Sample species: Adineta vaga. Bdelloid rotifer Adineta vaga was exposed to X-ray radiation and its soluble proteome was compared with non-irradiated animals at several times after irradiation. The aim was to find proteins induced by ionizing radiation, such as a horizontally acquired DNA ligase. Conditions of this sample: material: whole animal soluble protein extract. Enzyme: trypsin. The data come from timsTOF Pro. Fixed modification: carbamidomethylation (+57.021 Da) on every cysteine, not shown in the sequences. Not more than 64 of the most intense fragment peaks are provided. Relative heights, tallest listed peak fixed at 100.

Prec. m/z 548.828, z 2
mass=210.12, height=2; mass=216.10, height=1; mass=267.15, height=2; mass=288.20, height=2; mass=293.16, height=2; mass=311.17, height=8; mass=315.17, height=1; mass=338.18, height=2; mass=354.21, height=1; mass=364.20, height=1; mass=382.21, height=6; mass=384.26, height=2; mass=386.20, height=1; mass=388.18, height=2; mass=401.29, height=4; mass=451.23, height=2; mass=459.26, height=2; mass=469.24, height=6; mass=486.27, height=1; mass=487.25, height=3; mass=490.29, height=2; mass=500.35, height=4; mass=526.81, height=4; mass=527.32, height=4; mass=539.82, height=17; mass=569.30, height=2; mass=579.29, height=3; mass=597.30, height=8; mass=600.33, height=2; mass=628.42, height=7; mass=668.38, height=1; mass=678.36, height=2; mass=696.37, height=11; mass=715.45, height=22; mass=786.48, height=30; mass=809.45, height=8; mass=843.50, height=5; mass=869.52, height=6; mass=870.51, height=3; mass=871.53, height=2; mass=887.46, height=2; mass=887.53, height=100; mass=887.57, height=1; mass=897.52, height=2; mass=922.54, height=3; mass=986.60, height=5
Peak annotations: none
Hits: no peptide assigned